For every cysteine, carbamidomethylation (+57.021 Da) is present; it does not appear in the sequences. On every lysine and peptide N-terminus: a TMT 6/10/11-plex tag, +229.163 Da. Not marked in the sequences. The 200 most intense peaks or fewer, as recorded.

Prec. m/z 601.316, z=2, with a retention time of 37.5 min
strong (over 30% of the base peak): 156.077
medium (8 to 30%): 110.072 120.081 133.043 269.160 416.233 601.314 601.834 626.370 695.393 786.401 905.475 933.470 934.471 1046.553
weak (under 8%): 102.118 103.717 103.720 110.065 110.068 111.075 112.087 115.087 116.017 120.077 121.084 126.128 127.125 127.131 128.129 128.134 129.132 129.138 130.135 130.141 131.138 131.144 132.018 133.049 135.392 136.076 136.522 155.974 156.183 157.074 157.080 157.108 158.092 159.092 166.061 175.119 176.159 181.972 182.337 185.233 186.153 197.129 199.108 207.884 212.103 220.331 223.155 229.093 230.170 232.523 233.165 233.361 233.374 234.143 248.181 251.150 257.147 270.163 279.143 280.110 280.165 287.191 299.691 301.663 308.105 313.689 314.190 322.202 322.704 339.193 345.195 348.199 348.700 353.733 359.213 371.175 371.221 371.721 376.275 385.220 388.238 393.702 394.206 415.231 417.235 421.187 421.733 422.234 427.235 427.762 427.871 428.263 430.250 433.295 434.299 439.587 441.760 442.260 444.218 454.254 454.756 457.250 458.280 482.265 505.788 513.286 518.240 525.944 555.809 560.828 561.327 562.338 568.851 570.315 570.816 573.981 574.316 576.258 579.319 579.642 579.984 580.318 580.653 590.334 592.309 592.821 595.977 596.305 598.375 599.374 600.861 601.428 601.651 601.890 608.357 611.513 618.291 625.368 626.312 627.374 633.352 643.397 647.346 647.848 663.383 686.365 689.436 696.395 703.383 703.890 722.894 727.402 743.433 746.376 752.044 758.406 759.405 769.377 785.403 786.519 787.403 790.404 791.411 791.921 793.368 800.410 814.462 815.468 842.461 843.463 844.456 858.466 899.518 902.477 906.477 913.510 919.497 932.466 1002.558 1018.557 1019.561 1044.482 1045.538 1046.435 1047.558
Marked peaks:
| m/z | ion |
|---|---|
| 156.08 | y(1)+ +H |
| 269.16 | y(2)+ +I |
| 576.26 | y(4)+ +CF |
| 393.70 | y(6)++ +PL |
| 287.19 | b(1)+ +G |
| 416.23 | b(2)+ +E |
| 513.29 | b(3)+ +P |
| 626.37 | b(4)+ +L |
| 786.40 | b(5)+ +C |
| 933.47 | b(6)+ +F |
| 1046.55 | b(7)+ +I |
| 251.15 | y(2)-H2O+ |
| 608.36 | b(4)-H2O+ |
| 388.24 | a(2)+ |
| 598.38 | a(4)+ |
| 758.41 | a(5)+ |
| 905.48 | a(6)+ |
| 1018.56 | a(7)+ |
| 592.31 | prec-H2O++ |
| 601.31 | prec++ |
| 280.11 | int. CF-CO |
| 308.11 | int. CF |
| 371.18 | int. PLC |
| 421.19 | int. LCF |
| 518.24 | int. PLCF |
| 110.07 | immonium H |
| 120.08 | immonium F |
| 133.04 | immonium C(cam) |
| 230.17 | intact tag |
| 126.13 | reporter |
| 127.13 | reporter |
| 127.13 | reporter |
| 128.13 | reporter |
| 128.13 | reporter |
| 129.13 | reporter |
| 129.14 | reporter |
| 130.14 | reporter |
| 130.14 | reporter |
| 131.14 | reporter |
| 131.14 | reporter |
| 111.08 | immonium H 13C |
| 121.08 | immonium F 13C |
| 157.08 | y(1)+ 13C |
| 270.16 | y(2)+ 13C |
| 394.21 | y(6)++ 13C |
| 417.24 | b(2)+ 13C |
| 599.37 | a(4)+ 13C |
| 627.37 | b(4)+ 13C |
| 759.41 | a(5)+ 13C |
| 787.40 | b(5)+ 13C |
| 906.48 | a(6)+ 13C |
| 934.47 | b(6)+ 13C |
| 1019.56 | a(7)+ 13C |
| 1047.56 | b(7)+ 13C |
Putative peptide: GEPLCFIH - very strong
Modifications: only the fixed ones | Matched intensity: 74% | Measured neutral mass: 1200.617 Da | Cleavage: one end was not made by the enzyme | Order not fixed by the main ion series: none

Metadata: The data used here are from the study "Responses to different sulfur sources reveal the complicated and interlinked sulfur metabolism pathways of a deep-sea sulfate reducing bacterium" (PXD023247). Material from Oceanidesulfovibrio marinus was analysed. Cells lysed by sonication in 8 M urea; reduced, alkylated, trypsin digested; TMT labelled, pooled; high-pH reverse-phase fractionation; nanoLC-MS/MS on Q Exactive Plus, NSI positive mode, data-dependent acquisition. Recorded for this sample: run type: fraction series; strain: CS1; material: cells. Digestion: trypsin. The peptide ions were fragmented by HCD; the mass spectrometer was Q Exactive Plus.